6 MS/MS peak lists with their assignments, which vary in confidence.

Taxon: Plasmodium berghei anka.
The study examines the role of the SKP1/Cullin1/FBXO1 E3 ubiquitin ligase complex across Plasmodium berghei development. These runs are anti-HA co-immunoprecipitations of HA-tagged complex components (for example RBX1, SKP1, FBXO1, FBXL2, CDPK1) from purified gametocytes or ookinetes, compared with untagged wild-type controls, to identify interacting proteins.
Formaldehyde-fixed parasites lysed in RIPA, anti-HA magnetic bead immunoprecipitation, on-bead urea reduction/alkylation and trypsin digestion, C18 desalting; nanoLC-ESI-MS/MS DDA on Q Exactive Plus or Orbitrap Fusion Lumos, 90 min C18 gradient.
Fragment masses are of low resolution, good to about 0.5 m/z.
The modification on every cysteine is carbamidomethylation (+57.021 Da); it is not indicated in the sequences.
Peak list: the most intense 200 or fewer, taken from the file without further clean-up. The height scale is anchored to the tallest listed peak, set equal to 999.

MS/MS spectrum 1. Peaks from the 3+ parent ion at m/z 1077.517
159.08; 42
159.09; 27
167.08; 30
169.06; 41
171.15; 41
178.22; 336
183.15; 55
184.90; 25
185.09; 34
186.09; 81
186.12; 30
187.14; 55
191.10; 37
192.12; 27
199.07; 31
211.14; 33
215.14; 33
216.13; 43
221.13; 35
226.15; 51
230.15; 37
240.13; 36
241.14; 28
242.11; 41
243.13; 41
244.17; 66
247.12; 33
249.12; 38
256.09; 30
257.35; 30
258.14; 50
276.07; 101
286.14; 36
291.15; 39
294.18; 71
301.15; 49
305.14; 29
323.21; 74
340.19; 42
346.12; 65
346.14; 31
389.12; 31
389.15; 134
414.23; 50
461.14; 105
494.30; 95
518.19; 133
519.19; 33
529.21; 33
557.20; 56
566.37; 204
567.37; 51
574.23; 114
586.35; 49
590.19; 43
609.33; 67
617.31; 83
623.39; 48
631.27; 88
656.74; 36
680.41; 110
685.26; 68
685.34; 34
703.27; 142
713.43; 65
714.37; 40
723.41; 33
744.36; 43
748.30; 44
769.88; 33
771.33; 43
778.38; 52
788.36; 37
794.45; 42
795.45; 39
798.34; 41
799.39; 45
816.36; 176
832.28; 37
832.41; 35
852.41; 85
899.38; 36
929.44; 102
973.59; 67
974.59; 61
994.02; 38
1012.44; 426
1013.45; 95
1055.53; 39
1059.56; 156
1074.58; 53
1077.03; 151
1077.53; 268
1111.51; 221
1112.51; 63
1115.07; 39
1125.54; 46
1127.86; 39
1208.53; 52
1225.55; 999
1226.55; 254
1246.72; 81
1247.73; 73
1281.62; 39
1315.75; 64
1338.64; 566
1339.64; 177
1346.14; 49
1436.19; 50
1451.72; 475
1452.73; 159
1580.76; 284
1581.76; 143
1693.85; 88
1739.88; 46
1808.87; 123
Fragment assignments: -
Leading candidate: unknown

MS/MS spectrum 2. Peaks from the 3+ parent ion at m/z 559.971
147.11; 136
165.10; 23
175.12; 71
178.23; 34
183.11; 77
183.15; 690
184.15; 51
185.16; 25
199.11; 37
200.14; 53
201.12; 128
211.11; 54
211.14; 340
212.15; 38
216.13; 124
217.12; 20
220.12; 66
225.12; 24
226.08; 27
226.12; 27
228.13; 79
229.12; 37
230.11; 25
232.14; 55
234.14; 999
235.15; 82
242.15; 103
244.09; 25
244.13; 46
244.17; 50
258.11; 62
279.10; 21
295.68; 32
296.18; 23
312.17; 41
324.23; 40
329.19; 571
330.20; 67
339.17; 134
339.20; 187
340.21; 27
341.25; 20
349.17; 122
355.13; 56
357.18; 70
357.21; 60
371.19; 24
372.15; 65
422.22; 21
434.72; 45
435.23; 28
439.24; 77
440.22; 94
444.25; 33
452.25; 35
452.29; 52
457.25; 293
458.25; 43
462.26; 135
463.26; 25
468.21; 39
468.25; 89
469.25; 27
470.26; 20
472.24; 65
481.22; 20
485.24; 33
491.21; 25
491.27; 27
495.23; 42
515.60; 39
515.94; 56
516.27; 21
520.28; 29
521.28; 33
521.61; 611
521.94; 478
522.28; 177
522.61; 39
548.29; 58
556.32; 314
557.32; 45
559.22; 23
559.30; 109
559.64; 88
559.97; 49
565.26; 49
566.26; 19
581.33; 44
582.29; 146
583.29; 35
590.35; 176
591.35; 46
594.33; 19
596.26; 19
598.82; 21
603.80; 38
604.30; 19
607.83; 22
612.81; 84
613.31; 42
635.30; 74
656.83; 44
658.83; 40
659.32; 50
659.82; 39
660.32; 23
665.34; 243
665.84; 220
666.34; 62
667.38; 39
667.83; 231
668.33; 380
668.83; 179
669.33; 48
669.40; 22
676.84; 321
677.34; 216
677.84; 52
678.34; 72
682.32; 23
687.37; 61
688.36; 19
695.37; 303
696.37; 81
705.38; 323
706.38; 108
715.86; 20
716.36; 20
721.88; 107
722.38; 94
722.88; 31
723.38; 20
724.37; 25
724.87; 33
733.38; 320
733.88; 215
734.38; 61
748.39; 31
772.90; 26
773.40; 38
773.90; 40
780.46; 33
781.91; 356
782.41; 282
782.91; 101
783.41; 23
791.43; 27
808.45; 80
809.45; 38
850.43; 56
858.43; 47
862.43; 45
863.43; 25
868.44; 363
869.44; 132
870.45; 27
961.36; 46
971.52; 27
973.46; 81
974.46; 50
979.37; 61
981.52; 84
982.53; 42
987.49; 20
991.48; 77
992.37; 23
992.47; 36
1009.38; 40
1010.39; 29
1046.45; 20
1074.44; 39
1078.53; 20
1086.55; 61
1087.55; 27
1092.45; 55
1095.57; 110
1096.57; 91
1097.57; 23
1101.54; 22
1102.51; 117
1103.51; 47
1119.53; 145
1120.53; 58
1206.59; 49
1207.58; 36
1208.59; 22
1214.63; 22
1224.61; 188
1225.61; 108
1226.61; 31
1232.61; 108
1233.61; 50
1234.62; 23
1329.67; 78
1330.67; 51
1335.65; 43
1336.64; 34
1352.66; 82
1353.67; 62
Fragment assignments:
* 147.11 = y_1+ +K
* 349.17 = y_3+ +TT
* 329.19 = y_6++ +PLP
* 782.41 = y_13++
* 521.94 = y_13+++
* 665.34 = b_11++
* 981.52 = y_9-H3PO4+
* 1095.57 = y_10-H3PO4+
* 1224.61 = y_11-H3PO4+
* 612.81 = y_11-H3PO4++
* 1352.66 = y_12-H3PO4+
* 676.84 = y_12-H3PO4++
* 733.38 = y_13-H3PO4++
* 462.26 = b_8-H3PO4++
* 982.53 = y_9-H3PO4+ isotope
* 1096.57 = y_10-H3PO4+ isotope
* 1225.61 = y_11-H3PO4+ isotope
* 1353.67 = y_12-H3PO4+ isotope
Leading candidate: IIKENT[Phospho]NKPLPTTK at M+1 (confidence 0.90)
Calculated monoisotopic mass: 1675.8910 Da; Matched intensity: 19%

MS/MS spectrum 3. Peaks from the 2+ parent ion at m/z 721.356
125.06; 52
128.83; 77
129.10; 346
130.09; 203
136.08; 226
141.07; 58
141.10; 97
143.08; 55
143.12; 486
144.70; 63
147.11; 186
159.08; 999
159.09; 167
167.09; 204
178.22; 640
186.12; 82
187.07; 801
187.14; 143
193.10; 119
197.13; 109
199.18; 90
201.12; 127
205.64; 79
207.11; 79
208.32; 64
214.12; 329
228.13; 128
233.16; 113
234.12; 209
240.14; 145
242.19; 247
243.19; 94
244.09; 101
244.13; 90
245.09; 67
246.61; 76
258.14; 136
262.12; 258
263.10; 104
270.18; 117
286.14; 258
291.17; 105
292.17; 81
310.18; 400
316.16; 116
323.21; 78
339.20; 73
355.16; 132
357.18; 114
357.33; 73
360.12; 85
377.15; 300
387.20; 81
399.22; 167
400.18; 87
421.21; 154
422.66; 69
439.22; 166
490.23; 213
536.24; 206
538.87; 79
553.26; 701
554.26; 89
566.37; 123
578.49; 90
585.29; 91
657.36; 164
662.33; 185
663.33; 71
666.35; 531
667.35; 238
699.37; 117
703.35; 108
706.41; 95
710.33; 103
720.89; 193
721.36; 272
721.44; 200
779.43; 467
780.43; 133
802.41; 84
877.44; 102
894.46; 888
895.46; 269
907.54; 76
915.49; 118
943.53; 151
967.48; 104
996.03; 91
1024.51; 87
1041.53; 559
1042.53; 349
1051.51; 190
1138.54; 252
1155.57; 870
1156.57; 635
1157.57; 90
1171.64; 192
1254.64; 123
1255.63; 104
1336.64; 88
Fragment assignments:
* 147.11 = y_1+ +K
* 159.08 = b_2+ +TG
* 553.26 = b_5+ +S[Phospho]VK
* 666.35 = b_6+ +L
* 779.43 = b_7+ +L
* 894.46 = b_8+ +N[Deamidated]
* 129.10 = y_1-H2O+
* 242.19 = y_2-H2O+
* 141.10 = b_2-H2O+
* 228.13 = b_3-H3PO4+
* 536.24 = b_5-NH3+
* 877.44 = b_8-NH3+
* 554.26 = b_5+ isotope
* 667.35 = b_6+ isotope
* 780.43 = b_7+ isotope
* 895.46 = b_8+ isotope
Leading candidate: TGS[Phospho]VKLLN[Deamidated]CAGLK (confidence 0.70) or TGS[Phospho]VKLLNCAGLK at M+1 (confidence 0.15) or T[Phospho]GSVKLLN[Deamidated]CAGLK (confidence 0.10)

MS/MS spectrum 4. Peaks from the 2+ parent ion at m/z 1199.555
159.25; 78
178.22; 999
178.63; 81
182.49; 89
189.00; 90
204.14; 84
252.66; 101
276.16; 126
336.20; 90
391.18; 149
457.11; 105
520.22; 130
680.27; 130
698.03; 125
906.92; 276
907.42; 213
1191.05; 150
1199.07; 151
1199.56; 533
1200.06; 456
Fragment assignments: -
Leading candidate: unassigned

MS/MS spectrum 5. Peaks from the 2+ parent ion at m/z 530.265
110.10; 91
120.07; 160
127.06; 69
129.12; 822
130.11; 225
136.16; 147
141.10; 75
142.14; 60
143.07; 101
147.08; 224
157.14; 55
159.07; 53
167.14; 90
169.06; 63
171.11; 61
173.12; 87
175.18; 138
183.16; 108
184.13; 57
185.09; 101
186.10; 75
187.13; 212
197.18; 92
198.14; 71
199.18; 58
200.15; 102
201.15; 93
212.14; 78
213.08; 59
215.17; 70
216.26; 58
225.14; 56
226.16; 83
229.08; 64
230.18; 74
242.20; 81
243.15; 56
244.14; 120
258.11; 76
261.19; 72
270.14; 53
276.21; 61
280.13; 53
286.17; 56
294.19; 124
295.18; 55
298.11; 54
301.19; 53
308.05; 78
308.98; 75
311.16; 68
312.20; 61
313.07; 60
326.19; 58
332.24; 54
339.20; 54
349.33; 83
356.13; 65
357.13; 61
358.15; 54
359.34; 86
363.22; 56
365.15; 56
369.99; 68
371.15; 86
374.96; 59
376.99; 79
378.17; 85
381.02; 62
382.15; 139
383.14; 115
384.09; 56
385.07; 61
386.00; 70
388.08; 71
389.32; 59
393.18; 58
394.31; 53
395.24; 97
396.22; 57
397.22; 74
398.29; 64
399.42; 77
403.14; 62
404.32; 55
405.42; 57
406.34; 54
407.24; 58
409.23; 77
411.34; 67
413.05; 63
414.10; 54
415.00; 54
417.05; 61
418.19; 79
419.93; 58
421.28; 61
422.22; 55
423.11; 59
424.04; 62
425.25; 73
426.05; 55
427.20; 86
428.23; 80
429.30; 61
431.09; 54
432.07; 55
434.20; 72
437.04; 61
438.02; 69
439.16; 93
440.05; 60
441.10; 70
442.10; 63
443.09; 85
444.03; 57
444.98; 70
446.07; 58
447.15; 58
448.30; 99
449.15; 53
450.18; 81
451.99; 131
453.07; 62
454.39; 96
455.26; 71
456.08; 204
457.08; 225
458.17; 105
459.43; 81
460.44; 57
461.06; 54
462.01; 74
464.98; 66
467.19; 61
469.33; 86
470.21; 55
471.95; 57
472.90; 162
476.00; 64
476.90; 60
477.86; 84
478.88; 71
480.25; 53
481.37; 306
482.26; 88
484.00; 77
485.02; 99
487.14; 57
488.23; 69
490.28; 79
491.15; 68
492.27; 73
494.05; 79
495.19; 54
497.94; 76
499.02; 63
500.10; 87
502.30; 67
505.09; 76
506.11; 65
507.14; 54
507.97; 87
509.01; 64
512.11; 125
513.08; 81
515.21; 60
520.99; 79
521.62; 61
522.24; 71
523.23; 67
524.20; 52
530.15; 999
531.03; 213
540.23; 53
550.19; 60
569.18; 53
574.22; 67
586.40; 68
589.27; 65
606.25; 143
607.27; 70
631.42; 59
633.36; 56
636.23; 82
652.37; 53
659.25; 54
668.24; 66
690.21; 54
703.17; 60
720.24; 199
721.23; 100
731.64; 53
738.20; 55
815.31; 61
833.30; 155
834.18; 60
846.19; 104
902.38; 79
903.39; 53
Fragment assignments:
* 147.08 = y_1+ +K
* 294.19 = y_2+ +F
* 395.24 = y_3+ +T
* 242.20 = b_2+ +KL
* 129.12 = y_1-H2O+
* 606.25 = y_5-H3PO4+
* 225.14 = b_2-NH3+
* 339.20 = b_3-NH3+
* 481.37 = prec-H3PO4++
* 120.07 = imm(F)
* 607.27 = y_5-H3PO4+ isotope
Leading candidate: KLNT[Phospho]QTFK (confidence 0.90) or KLNTQT[Phospho]FK (confidence 0.05)
Calculated monoisotopic mass: 1058.5162 Da; Matched intensity: 12%

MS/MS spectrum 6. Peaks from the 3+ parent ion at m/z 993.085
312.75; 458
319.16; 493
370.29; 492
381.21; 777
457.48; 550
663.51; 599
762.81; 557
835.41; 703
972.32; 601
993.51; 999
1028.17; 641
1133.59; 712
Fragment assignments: -
Leading candidate: not identified